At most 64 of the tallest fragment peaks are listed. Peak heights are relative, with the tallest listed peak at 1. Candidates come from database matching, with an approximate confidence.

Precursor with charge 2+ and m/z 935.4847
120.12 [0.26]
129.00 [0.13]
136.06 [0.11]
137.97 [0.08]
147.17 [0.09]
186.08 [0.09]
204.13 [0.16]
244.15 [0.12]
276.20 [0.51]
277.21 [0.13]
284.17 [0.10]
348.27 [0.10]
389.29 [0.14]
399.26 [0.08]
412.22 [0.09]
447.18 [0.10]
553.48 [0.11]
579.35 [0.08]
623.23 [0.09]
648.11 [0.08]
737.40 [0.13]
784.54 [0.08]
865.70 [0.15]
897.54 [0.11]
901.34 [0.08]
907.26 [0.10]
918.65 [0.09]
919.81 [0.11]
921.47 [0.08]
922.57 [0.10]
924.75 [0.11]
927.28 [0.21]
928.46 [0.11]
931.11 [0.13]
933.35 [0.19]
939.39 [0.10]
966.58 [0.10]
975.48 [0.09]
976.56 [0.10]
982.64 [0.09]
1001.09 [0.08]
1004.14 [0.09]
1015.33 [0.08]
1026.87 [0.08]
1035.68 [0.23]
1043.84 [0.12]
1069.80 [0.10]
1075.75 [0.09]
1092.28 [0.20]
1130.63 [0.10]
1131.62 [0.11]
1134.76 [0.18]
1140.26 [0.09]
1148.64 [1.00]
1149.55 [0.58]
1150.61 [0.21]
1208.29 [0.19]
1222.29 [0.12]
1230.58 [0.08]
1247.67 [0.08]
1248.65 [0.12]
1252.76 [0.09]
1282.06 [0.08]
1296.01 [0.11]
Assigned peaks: 147.17 [y1] | 579.35 [y5] | 737.40 [y7] | 1148.64 [y10] | 1247.67 [y11] | 276.20 [b2] | 389.29 [b3] | 623.23 [b5] | 1130.63 [y10-H2O] | 1131.62 [y10-NH3] | 136.06 [immonium Y] | 1149.55 [y10 M+1]
Peptide call: FQIYAVPWQGTMTLSK (prob. 99%)
Mods: none
Matched intensity: 33%
Backbone bonds with an ion: 7 of 15
Precursor neutral mass: 1868.955 Da
Order not fixed by the main ion series: F1-Q2, Y4-A5, P7-Q9, G10-T11, M12-S15

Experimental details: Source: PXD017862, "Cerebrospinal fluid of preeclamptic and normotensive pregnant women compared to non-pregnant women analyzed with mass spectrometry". The sample was obtained from Homo sapiens. Conditions of this sample: material: cerebrospinal fluid. The protein sample was treated with trypsin for digestion. Which instrument and fragmentation? Orbitrap Fusion Lumos and HCD. Low-resolution MS/MS; allow 0.5 m/z on fragment masses.